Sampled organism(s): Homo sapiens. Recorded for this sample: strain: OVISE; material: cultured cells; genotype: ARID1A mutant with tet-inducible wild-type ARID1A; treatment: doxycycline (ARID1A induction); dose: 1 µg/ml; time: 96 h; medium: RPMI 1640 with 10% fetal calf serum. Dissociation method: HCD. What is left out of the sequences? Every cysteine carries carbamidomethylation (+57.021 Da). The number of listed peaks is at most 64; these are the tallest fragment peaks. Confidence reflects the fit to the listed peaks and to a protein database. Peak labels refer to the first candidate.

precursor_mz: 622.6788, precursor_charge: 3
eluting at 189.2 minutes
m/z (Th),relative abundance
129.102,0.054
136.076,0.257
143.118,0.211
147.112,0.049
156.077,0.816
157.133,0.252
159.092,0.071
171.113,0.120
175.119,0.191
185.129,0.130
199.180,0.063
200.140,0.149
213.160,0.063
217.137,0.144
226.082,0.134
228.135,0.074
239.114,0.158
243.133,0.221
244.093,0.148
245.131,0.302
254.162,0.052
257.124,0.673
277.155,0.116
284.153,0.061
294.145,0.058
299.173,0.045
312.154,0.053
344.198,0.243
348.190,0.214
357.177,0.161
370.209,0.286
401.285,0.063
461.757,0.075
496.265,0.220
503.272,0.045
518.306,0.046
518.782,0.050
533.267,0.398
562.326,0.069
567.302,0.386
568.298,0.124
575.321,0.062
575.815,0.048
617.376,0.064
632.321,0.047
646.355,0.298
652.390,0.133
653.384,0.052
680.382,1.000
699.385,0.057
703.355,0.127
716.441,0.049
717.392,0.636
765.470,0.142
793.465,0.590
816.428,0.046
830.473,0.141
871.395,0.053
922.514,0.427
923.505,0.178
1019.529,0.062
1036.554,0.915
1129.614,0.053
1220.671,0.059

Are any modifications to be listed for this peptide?
No.

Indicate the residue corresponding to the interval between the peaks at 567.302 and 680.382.
Gap: 113.080 | Match: leucine or isoleucine (L/I) | Residue mass: 113.084

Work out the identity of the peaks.
y1 +H at 156.077, y2 +T at 257.124, y3 +L at 370.209, y4 +Y at 533.267, y5 +L at 646.355, y6 +A at 717.392, y7 +I at 830.473, b2 +RP at 254.162, b4 +NQ at 496.265, b5 +A at 567.302, b5^2+ at 284.153, b6 +L at 680.382, b7 +L at 793.465, b8 +E at 922.514, b8^2+ at 461.757, b9 +N at 1036.554, b9^2+ at 518.782, b10^2+ +I at 575.321, b11 +A at 1220.671, y2-18 at 239.114, y6-18 at 699.385, b9-17 at 1019.529, a6 at 652.390, a7 at 765.470, internal-AL-28 at 157.133, internal-AL at 185.129, internal-NI-28 at 200.140, internal-EN-18 at 226.082, internal-NI at 228.135, internal-LE at 243.133, internal-EN at 244.093, internal-LY at 277.155, internal-NIA at 299.173, internal-ALY at 348.190, internal-LEN at 357.177, immonium Y at 136.076

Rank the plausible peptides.
RPNQALLENIALYLTH (prob. 99%)

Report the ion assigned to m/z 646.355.
What appears at m/z 646.355 is y5, namely the last 5 residues (LYLTH), charge 1+.

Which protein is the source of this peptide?
Cysteine--tRNA ligase, cytoplasmic (CARS1, P49589), residues 538 to 553.

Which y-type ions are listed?
y1, y2, y3, y4, y5, y6 and y7.

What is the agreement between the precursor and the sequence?
The m/z calculates to 622.6793, so the error is -0.7 ppm.